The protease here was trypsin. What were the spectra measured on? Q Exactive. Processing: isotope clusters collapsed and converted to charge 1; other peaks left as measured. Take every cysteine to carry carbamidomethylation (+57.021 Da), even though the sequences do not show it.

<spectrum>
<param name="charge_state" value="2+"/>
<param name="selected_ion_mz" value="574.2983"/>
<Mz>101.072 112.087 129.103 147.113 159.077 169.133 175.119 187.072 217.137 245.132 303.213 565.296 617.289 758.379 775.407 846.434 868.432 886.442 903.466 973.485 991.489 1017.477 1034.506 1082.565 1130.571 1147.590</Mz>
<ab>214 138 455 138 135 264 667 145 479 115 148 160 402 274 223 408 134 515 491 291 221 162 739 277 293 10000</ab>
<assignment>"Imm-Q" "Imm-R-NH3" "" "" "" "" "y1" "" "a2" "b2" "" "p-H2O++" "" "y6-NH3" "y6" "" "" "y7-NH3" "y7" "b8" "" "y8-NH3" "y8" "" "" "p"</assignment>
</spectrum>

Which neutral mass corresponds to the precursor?
That works out to 1146.582 Da: (m/z − 1.00728) × 2.

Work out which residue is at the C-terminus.
Arginine, R.

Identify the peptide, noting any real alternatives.
IMQSEEVRR
Estimated confidence: 99%

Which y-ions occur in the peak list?
y1, y6, y7 and y8.